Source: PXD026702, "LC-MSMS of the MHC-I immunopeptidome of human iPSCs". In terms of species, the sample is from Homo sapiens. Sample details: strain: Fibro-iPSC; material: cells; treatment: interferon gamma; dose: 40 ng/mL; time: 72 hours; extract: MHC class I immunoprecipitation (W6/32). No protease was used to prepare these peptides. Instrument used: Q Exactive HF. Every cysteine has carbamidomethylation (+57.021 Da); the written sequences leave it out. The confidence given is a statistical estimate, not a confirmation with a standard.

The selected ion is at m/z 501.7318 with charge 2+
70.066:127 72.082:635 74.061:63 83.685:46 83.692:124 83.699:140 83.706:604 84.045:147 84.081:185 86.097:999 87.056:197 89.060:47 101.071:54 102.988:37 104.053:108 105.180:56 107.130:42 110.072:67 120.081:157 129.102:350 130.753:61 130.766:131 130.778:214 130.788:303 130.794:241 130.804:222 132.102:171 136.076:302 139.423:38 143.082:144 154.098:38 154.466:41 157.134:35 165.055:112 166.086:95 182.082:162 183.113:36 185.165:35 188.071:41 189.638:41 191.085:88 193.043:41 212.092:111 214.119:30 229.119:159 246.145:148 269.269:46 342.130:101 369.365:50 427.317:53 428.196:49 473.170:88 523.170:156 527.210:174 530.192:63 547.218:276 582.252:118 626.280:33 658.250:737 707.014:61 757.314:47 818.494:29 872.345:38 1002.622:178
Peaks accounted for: 132.10 y1 +I | 246.15 y2 +N | 473.17 b4 | 530.19 b5 +G | 658.25 b6 +Q | 757.31 b7 +V | 229.12 y2-17 | 342.13 internal PED | 527.21 internal PEDGQ | 626.28 internal PEDGQV | 70.07 immonium P | 72.08 immonium V | 84.05 immonium E-18 | 86.10 immonium L/I | 87.06 immonium N | 101.07 immonium Q | 104.05 immonium M
Leading candidate: MPEDGQVNI
Est. probability: 99%
Calculated mass: 1001.4488 Da
Error: +0.3 ppm
Bond coverage: 5 of 8
Protein match: Leucine-zipper-like transcriptional regulator 1 (LZTR1, Q8N653)
Location: 700-708
Taxon: Homo sapiens
Order not shown by the fragments: M1-D4